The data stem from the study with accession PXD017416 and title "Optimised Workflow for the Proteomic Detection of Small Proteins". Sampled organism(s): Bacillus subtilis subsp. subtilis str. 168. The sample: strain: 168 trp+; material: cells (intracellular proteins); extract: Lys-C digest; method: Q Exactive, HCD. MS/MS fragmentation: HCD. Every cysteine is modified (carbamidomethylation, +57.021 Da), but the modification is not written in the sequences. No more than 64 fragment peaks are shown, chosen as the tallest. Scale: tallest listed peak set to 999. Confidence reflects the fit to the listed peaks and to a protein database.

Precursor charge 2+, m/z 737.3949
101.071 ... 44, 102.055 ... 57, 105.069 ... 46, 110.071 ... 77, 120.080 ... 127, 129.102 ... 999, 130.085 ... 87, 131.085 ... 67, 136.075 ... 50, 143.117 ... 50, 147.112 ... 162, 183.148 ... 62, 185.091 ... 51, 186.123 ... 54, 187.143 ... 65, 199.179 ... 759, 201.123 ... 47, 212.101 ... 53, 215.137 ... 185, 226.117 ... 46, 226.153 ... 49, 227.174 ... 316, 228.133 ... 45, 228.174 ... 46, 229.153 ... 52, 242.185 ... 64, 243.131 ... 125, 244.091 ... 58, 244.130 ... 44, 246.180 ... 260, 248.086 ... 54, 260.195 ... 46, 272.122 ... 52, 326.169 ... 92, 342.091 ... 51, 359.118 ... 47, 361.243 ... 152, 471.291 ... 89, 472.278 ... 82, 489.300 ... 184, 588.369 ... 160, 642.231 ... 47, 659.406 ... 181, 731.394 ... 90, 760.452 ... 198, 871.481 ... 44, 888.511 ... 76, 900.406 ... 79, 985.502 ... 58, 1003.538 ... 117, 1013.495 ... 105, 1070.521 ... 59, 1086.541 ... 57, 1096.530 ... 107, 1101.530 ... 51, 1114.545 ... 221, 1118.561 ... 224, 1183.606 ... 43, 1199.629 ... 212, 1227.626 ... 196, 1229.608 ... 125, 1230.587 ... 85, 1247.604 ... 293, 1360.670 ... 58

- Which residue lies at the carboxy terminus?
  Residue: lysine (K).

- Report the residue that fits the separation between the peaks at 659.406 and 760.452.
  A gap of 101.046 fits threonine (T), residue mass 101.048.

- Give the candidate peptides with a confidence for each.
  ILEDDQTAVQTLK (0.99)

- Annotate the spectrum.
  147.112 (y1), 260.195 (y2), 361.243 (y3), 489.300 (y4), 588.369 (y5), 659.406 (y6), 760.452 (y7), 888.511 (y8), 1003.538 (y9), 1118.561 (y10), 1247.604 (y11), 227.174 (b2), 129.102 (y1-H2O), 130.085 (y1-NH3), 242.185 (y2-H2O), 471.291 (y4-H2O), 472.278 (y4-NH3), 871.481 (y8-NH3), 1101.530 (y10-NH3), 1230.587 (y11-NH3), 199.179 (a2), 187.143 (int TL-CO), 215.137 (int TL), 228.133 (int VQ), 243.131 (int LE), 244.091 (int DQ), 359.118 (int DDQ), 101.071 (imm(Q)), 102.055 (imm(E))

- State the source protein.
  Protease HtpX homolog (htpX, O31657), residues 260 to 272.

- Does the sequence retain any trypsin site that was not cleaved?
  No missed sites.